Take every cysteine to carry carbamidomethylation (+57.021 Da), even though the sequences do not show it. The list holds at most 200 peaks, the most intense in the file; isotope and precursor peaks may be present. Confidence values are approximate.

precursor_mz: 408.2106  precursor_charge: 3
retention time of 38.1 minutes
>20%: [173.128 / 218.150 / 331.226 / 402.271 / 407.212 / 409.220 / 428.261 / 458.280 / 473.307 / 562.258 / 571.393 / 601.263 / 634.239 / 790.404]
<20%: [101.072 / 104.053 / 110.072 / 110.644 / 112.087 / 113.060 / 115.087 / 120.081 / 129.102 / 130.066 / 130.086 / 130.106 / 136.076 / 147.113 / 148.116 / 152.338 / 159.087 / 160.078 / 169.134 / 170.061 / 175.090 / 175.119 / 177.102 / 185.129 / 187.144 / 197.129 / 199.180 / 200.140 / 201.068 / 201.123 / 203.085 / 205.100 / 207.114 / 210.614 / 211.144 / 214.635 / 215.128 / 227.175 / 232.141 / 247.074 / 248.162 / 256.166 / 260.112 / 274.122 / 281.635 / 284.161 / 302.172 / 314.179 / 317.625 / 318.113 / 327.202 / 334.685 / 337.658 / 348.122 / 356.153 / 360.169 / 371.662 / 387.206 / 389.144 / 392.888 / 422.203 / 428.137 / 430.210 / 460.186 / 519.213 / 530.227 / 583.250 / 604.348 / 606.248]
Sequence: SLTMDAMAALAK
Estimated probability: 0.99
Chemical formula: C51H91N13O17S2; Theoretical neutral mass: 1221.6097 Da; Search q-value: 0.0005; Protein: Citrate synthase (PPAR00522_LOCUS15355, A0A6U0X887); Location: 452-463; Measured neutral mass: 1221.610 Da; Order not fixed by the main ion series: S1-L2, D5-A6, A9-L10
Annotation:
mz,ion
473.307,y5
402.271,y4
173.128,a2
218.150,y2
790.404,y8
601.263,b6-H2O
530.227,b5-H2O
348.122,int TMD
256.166,int AAL
147.113,y1
604.348,y6
129.102,y1-H2O
302.172,b3
201.123,b2
318.113,int MDA
104.053,M immonium
284.161,b3-H2O
274.122,int AMA
327.202,int AALA
130.086,y1-NH3
387.206,int MAAL
200.140,y2-H2O
148.116,y1 isotope
130.106,y1-H2O isotope

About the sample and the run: The sample was obtained from Polytomella sp. SAG 198.80. Conditions of this sample: strain: SAG 198.80; material: cells; medium: HBP medium with butyrate (1 gC/L); time: exponential growth phase. The sample was digested using trypsin. Instrument used: Q Exactive HF.